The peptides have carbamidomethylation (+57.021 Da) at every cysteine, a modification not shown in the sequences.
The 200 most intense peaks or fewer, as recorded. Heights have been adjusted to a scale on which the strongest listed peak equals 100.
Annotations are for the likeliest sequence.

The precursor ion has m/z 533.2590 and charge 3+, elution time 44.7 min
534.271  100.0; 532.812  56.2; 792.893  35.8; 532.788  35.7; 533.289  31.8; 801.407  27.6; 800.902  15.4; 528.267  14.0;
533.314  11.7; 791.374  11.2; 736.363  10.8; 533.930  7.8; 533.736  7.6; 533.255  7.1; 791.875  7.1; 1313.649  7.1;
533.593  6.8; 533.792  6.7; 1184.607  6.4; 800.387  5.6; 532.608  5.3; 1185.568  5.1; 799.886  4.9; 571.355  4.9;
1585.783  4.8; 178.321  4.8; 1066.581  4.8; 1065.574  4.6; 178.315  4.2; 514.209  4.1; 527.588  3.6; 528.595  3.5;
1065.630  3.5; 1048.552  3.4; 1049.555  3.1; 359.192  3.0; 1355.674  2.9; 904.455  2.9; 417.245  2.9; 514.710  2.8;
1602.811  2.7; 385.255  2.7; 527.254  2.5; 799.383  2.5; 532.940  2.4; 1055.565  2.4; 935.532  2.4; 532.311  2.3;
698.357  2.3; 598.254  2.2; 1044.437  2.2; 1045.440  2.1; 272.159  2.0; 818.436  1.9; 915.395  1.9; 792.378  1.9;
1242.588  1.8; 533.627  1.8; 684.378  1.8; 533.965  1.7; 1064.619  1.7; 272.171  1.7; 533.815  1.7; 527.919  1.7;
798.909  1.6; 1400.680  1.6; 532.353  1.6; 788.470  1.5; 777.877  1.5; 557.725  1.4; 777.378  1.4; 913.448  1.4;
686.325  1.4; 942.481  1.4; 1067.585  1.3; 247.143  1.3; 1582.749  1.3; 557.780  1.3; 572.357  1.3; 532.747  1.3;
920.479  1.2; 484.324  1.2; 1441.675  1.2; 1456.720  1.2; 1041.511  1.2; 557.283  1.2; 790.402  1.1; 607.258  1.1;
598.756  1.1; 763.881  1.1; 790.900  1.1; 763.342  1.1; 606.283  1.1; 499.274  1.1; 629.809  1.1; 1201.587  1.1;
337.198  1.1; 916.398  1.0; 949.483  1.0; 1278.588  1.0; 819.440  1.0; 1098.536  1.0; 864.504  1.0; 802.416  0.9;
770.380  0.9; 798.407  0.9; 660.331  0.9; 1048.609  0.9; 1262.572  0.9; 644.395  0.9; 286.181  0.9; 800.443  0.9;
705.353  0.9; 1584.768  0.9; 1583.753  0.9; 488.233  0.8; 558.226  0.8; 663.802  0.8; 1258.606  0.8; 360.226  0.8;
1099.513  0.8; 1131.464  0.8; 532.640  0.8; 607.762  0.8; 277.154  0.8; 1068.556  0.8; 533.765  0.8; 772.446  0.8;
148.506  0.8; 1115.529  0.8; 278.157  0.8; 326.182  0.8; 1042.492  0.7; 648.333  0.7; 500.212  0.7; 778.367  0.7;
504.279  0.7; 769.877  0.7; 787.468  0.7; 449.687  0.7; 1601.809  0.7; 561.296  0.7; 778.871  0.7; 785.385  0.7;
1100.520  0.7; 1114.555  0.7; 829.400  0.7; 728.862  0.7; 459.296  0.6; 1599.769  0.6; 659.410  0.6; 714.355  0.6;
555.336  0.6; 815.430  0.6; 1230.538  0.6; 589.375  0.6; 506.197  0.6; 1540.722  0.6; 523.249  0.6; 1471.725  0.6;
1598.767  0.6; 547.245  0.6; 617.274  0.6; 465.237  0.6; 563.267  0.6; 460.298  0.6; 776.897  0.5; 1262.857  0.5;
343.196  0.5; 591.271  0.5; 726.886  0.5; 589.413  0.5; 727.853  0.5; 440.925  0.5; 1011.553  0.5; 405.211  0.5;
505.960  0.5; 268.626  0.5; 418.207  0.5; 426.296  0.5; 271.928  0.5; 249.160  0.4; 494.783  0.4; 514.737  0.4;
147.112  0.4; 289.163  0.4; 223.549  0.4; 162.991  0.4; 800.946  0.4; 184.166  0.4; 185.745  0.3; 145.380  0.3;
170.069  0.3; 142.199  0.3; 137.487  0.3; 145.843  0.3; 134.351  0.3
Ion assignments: y2 = 272.171; y5^2+ = 286.181; c2 = 337.198; y3 = 385.255; b7^2+ = 449.687; y8^2+ = 465.237; y4 = 484.324; b8^2+ = 514.209; b8^2+ isotope = 514.710; prec-H2O^3+ = 527.254; prec-H2O^3+ isotope = 527.588; prec-H2O^3+ 2nd isotope = 527.919; prec^3+ = 533.255; prec^3+ isotope = 533.593; z5 = 555.336; c4 = 557.283; b9^2+ = 557.725; b9^2+ isotope = 558.226; y5 = 571.355; y5 isotope = 572.357; b10-H2O^2+ = 598.254; b10-H2O^2+ isotope = 598.756; b10^2+ = 607.258; b10^2+ isotope = 607.762; b11^2+ = 663.802; z6 = 684.378; c5 = 686.325; prec^2+ = 799.383; y7 = 815.430; z8 = 913.448; c7 = 915.395; c7 isotope = 916.398; z9 = 1042.492; c8 = 1044.437; c8 isotope = 1045.440; z10 = 1099.513; z10+H = 1100.520; y10 = 1115.529; c9 = 1131.464; c10 = 1230.538; z11 = 1262.572; y11 = 1278.588
ID: RYYGENDESVLPR [99%]
Molecular formula: C69H104N20O24; Bonds covered: 10 of 12; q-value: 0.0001
Another precursor seems to contribute: VFLVSESQR/2 at m/z 532.79, with b2 = 247.143; b3 = 360.226; b4 = 459.296; y5 = 606.283; y6 = 705.353; y7 = 818.436

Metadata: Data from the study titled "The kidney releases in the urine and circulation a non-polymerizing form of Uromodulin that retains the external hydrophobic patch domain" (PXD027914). Protease for the digest: trypsin. Ions fragmented via EThcD.